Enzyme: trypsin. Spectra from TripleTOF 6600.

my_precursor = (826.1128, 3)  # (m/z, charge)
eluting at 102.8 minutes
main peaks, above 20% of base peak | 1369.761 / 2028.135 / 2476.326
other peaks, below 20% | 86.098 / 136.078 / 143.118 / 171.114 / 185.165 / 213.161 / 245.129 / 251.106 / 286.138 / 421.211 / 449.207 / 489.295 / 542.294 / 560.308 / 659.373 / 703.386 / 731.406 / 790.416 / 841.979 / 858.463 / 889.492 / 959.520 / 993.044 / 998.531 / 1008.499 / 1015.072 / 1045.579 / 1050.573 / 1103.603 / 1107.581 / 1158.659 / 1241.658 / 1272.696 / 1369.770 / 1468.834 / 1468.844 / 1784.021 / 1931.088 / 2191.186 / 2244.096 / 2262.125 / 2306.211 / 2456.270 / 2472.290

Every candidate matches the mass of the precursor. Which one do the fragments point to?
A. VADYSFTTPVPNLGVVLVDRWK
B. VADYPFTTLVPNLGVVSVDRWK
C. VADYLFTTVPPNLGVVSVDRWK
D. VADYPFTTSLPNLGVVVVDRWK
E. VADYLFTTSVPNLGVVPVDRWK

Chosen: B (VADYPFTTLVPNLGVVSVDRWK).

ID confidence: 99%
Explained peaks: {"86.098": "L/I immonium", "136.078": "Y immonium", "143.118": "a2", "171.114": "b2", "185.165": "int(LV-CO)", "213.161": "int(LV)", "245.129": "int(PF)", "286.138": "b3", "421.211": "a4", "449.207": "b4", "489.295": "y3", "560.308": "int(PFTTL)", "659.373": "int(PFTTLV)", "703.386": "y5", "790.416": "y6", "841.979": "y15²⁺", "889.492": "y7", "1008.499": "b9", "1045.579": "y9", "1107.581": "b10", "1158.659": "y10", "1272.696": "y11", "1369.761": "y12", "1468.834": "y13", "1784.021": "y16", "1931.088": "y17", "2028.135": "y18", "2191.186": "y19", "2306.211": "y20", "2476.326": "precursor"}